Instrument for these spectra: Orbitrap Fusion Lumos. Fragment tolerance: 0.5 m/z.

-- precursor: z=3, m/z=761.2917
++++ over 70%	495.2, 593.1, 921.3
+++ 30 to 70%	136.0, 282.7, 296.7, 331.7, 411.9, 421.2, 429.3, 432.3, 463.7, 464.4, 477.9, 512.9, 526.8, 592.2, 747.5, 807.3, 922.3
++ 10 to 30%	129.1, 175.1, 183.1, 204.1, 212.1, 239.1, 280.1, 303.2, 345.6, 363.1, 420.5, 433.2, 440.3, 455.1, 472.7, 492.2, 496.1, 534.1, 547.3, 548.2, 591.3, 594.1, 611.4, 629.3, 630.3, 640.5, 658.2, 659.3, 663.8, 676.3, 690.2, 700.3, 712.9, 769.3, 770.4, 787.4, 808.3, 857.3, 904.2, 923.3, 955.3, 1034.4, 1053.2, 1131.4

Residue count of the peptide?
18 residues in total.

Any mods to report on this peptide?
The answer is yes: phosphorylation on S1, phosphorylation on T5 and phosphorylation on S9.

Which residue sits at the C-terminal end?
R, that is, arginine.

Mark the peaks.
- y1, 175.1
- y3, 432.3
- y4, 547.3
- y5, 676.3
- y6, 807.3
- y7, 921.3
- y8, 1034.4
- y9, 1131.4
- y5-H2O, 658.2
- b3-H2O, 421.2
- b4-H2O, 492.2
- b5-H3PO4, 593.1
- b6-H3PO4^2, 345.6
- a7, 857.3
- b6-H3PO4 or y11-H2O^2, 690.2
- y13-H3PO4^2 or y12^2, 747.5
- b7-H3PO4 or y13-H2O^2, 787.4
- y3+i, 433.2
- b5-H3PO4+i, 594.1
- y6+i, 808.3
- y7+i, 922.3

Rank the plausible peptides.
1. S[Phospho]RDAT[Phospho]PPVS[Phospho]PINMEDQER: 0.99

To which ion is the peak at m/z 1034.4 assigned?
The peak at m/z 1034.4 is y8: the last 8 residues (INMEDQER), charge 1+.

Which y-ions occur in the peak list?
y1, y3, y4, y5, y6, y7, y8 and y9.

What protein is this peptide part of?
Transcription factor JunB (Junb, P09450), residues 248 to 265.